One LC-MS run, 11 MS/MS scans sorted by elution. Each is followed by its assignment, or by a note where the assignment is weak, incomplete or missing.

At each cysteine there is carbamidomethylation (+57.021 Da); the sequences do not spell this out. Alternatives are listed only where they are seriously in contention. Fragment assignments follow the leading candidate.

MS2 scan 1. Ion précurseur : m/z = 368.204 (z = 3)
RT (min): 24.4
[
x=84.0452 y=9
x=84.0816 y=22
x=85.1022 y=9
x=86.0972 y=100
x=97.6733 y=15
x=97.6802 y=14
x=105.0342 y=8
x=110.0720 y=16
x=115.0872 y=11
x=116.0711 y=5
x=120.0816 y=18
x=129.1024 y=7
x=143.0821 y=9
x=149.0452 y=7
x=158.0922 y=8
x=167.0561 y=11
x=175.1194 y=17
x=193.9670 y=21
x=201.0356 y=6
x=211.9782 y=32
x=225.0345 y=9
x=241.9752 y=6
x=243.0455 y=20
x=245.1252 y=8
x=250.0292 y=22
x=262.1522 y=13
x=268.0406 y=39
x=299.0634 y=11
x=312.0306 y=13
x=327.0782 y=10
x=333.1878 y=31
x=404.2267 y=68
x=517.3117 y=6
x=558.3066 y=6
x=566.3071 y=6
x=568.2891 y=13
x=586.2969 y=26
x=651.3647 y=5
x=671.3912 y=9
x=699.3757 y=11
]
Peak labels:
- 175.1194: y1+ +R
- 262.1522: y2+ +S
- 333.1878: y3+ +A
- 404.2267: y4+ +A
- 517.3117: y5+ +L
- 586.2969: b6+
- 699.3757: b7+ +L
- 158.0922: y1-NH3+
- 245.1252: y2-NH3+
- 568.2891: b6-H2O+
- 115.0872: int AA-CO
- 143.0821: int AA
- 86.0972: immonium L/I
Likeliest peptide: TSRPGSLAASR, almost certain, 99%
Share of listed intensity explained: 47%
Bonds covered: 5 of 10

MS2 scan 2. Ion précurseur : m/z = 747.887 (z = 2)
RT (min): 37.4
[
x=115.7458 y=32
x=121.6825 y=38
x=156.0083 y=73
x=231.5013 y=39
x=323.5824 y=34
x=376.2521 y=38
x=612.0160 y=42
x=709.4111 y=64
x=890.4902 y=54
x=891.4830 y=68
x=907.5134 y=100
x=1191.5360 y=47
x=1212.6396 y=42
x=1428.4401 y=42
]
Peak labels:
- 709.4111: y6+
- 907.5134: y8+ +PT
- 890.4902: y8-NH3+
Likeliest peptide: SGSPSTAPTPPSRPR, about even, 60%

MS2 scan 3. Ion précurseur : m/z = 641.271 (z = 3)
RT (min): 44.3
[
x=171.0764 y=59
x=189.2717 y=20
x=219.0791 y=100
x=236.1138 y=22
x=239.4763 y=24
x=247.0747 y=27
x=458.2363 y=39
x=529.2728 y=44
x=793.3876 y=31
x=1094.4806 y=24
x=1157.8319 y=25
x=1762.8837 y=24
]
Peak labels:
- 458.2363: y4+
- 529.2728: y5+ +A
- 793.3876: y7+ +YT
- 1094.4806: y10+ +GED
- 247.0747: b2+ +DM
- 219.0791: a2+
Likeliest peptide: DMSDNHKGEDYTAGPER, highly likely, 90%
Share of listed intensity explained: 60%
Bonds covered: 5 of 16

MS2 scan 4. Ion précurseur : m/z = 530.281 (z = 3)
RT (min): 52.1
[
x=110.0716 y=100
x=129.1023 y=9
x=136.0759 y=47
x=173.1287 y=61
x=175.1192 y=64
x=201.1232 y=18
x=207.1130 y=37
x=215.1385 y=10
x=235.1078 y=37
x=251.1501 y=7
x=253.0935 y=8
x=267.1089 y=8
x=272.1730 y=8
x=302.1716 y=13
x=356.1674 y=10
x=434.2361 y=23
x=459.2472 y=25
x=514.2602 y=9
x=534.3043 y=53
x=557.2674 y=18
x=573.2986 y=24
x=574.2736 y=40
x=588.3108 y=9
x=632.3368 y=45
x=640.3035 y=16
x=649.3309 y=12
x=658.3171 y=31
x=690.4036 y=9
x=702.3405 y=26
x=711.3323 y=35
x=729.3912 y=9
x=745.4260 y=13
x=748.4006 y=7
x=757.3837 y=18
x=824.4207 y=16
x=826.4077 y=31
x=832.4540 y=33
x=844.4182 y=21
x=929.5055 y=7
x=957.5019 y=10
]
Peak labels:
- 175.1192: y1+ +R
- 434.2361: y4+ +GTT
- 632.3368: y6+ +TP
- 745.4260: y7+ +I
- 832.4540: y8+ +S
- 557.2674: b5+
- 658.3171: b6+ +T
- 757.3837: b7+ +V
- 844.4182: b8+ +S
- 957.5019: b9+ +I
- 514.2602: y5-NH3+
- 640.3035: b6-H2O+
- 826.4077: b8-H2O+
- 729.3912: a7+
- 929.5055: a9+
- 302.1716: int SIT
Likeliest peptide: SRSPETVSITPGTTR, almost certain, 99%
Share of listed intensity explained: 37%
Bonds covered: 7 of 14
Likely also present: YALHDFHR [z=2] - b2+ 235.1078, y3+ 459.2472, y4+ 574.2736, y5+ 711.3323, y6+ 824.4207

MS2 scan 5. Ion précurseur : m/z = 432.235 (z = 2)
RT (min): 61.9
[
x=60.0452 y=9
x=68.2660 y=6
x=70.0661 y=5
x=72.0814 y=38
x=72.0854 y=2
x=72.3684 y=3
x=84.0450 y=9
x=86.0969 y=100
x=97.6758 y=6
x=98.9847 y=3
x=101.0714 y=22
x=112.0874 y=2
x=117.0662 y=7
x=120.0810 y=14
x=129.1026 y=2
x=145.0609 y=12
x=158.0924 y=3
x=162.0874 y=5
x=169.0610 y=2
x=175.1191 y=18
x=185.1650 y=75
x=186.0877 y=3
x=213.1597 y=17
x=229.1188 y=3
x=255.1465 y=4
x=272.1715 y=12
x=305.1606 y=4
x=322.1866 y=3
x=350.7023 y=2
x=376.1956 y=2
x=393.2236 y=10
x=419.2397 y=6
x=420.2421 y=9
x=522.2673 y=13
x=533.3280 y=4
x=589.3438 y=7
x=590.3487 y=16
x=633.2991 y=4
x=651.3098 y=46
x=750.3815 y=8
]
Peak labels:
- 175.1191: y1+ +R
- 322.1866: y2+ +F
- 393.2236: y3+ +A
- 522.2673: y4+ +E
- 651.3098: y5+ +E
- 750.3815: y6+ +V
- 213.1597: b2+ +LV
- 158.0924: y1-NH3+
- 305.1606: y2-NH3+
- 376.1956: y3-NH3+
- 633.2991: y5-H2O+
- 185.1650: a2+
- 229.1188: int VE
- 72.0814: immonium V
- 84.0450: immonium E-H2O
- 86.0969: immonium L/I
- 112.0874: immonium R-NH3
- 120.0810: immonium F
Likeliest peptide: LVEEAFR, almost certain, 99%
Share of listed intensity explained: 72%
Bonds covered: 6 of 6

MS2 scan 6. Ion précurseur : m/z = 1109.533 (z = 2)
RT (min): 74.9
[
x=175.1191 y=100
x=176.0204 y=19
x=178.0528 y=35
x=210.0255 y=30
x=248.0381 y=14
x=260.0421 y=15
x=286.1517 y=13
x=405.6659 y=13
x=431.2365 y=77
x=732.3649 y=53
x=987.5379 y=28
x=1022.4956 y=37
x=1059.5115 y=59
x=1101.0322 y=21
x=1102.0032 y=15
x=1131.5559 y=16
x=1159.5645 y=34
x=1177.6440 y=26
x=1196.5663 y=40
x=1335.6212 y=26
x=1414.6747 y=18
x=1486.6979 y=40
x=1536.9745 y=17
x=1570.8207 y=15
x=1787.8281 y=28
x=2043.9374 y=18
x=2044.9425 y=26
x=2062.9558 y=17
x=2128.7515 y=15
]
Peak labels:
- 175.1191: y1+ +R
- 431.2365: y3+ +QQ
- 732.3649: y6+ +ATE
- 1059.5115: y9+ +PTE
- 1196.5663: y10+ +H
- 1022.4956: b8+
- 1159.5645: b9+ +H
- 1486.6979: b12+ +PTE
- 1787.8281: b15+ +ATE
- 2043.9374: b17+ +QQ
- 286.1517: y2-NH3+
- 1131.5559: a9+
- 2044.9425: b17+ iso1
Likeliest peptide: YMSELLREHPTEATEQQR, highly likely, 90%
Share of listed intensity explained: 63%
Bonds covered: 5 of 17

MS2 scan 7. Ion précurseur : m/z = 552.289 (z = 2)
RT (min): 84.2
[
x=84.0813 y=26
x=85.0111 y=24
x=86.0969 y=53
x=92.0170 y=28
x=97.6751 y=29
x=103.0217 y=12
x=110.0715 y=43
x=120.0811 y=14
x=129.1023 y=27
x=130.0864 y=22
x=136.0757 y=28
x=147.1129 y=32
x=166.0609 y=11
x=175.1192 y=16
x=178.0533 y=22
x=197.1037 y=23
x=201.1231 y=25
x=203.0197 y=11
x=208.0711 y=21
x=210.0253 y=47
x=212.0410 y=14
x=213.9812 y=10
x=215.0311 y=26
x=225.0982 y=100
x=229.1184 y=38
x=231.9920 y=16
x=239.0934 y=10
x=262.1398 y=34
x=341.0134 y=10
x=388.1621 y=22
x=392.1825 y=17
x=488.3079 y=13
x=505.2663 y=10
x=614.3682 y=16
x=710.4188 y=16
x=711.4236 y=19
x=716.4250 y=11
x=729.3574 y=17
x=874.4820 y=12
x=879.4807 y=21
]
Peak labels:
- 147.1129: y1+ +K
- 262.1398: y2+ +D
- 488.3079: y4+ +LI
- 716.4250: y6+ +LD
- 879.4807: y7+ +Y
- 225.0982: b2+ +SH
- 388.1621: b3+ +Y
- 729.3574: b6+ +LDL
- 129.1023: y1-H2O+
- 130.0864: y1-NH3+
- 197.1037: a2+
- 201.1231: int LD-CO
- 229.1184: int LD
- 392.1825: int YLD
- 505.2663: int YLDL
- 84.0813: immonium K-NH3
- 86.0969: immonium L/I
- 110.0715: immonium H
- 136.0757: immonium Y
Likeliest peptide: SHYLDLIDK, almost certain, 99%
Share of listed intensity explained: 60%
Bonds covered: 6 of 8

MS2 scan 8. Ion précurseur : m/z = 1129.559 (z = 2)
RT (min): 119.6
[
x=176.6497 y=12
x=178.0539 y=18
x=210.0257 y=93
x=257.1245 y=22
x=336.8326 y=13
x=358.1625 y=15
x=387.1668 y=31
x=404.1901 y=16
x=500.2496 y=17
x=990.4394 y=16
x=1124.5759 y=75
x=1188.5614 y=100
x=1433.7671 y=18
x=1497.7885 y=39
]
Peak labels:
- 1188.5614: y11+
- 1497.7885: y14+ +PLV
- 257.1245: b2+ +QQ
- 404.1901: b3+ +F
- 1124.5759: y11-CH4SO+
- 1433.7671: y14-CH4SO+
- 387.1668: b3-NH3+
- 500.2496: b4-NH3+
- 358.1625: int LED
Likeliest peptide: QQFLEDPLVPGTQPVSEAM(+15.99)R, about even, 60%

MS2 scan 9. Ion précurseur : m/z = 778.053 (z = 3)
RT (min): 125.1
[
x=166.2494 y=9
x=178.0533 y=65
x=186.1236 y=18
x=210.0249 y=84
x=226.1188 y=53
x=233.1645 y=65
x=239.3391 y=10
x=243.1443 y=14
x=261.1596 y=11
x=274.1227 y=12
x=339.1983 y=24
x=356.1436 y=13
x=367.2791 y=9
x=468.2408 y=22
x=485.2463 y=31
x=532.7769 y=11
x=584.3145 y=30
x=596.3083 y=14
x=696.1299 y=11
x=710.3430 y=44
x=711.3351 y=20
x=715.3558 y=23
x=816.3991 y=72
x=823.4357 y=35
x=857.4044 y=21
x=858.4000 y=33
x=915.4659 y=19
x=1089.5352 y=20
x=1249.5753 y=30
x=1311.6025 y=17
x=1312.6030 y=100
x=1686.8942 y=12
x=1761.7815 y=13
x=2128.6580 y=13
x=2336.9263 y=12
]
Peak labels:
- 485.2463: y4+
- 584.3145: y5+ +V
- 715.3558: y6+ +M
- 816.3991: y7+ +T
- 915.4659: y8+ +V
- 1089.5352: y10+ +SS
- 1249.5753: y11+ +C
- 261.1596: b2+ +LF
- 858.4000: y15-H2O++
- 233.1645: a2+
- 710.3430: int PQLEQN
Likeliest peptide: LFPQLEQNICSSVTMVNHSK, highly likely, 90%
Share of listed intensity explained: 38%
Bonds covered: 8 of 19

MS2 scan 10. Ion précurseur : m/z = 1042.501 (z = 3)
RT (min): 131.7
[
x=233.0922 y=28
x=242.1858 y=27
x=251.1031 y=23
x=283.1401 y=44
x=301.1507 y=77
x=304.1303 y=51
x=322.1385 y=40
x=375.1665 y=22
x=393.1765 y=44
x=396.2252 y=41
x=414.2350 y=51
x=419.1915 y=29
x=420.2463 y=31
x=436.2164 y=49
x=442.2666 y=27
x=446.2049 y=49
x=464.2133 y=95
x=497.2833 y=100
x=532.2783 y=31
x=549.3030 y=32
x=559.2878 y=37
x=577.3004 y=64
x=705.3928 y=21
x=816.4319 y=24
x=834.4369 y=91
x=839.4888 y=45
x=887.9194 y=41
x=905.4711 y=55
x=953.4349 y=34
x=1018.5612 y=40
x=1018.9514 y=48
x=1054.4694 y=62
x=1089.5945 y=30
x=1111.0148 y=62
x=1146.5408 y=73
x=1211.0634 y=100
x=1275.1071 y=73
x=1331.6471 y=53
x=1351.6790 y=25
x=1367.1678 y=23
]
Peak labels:
- 497.2833: y4+
- 839.4888: y7+ +VSR
- 420.2463: y7++
- 887.9194: y15++
- 953.4349: y16++ +M
- 1018.9514: y17++ +M
- 1054.4694: y18++ +A
- 1111.0148: y19++ +L
- 1146.5408: y20++ +A
- 1211.0634: y21++ +E
- 1275.1071: y22++ +K
- 1331.6471: y23++ +L
- 1367.1678: y24++ +A
- 251.1031: b2+ +YS
- 322.1385: b3+ +A
- 393.1765: b4+ +A
- 464.2133: b5+ +A
- 577.3004: b6+ +L
- 705.3928: b7+ +K
- 834.4369: b8+ +E
- 905.4711: b9+ +A
- 1018.5612: b10+ +L
- 1089.5945: b11+ +A
- 1351.6790: b13+ +MM
- 233.0922: b2-H2O+
- 304.1303: b3-H2O+
- 375.1665: b4-H2O+
- 446.2049: b5-H2O+
- 559.2878: b6-H2O+
- 816.4319: b8-H2O+
- 436.2164: a5+
- 549.3030: a6+
- 242.1858: int LK
- 301.1507: int SAAA
- 442.2666: int ALKE
Likeliest peptide: YSAAALKEALAMMPEGFETCDVSRPPQR, almost certain, 99%
Share of listed intensity explained: 90%
Bonds covered: 14 of 27

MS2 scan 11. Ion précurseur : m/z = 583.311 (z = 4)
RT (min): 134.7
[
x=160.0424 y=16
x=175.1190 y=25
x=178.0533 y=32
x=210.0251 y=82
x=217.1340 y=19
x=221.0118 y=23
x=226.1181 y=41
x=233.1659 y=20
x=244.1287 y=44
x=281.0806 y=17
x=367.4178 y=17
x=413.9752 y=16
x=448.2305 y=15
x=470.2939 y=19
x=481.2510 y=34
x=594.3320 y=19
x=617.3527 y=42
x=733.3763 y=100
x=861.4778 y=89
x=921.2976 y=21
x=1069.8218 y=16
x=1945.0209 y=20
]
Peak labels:
- 175.1190: y1+ +R
- 733.3763: y5+
- 481.2510: b4+
- 594.3320: b5+ +L
- 470.2939: int IDKL
Likeliest peptide: KQSHLLNCFIDKLPFWQR, about even, 60%

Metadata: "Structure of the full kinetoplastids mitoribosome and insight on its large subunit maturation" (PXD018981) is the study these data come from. The study's record names Leishmania tarentolae and Trypanosoma cruzi cruzi. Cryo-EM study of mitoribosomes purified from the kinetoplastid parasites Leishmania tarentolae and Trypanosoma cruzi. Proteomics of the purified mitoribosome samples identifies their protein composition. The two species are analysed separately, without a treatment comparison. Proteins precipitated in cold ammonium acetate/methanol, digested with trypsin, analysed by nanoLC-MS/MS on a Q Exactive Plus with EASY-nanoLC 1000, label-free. Digestion enzyme: trypsin. Fragmentation mode: HCD.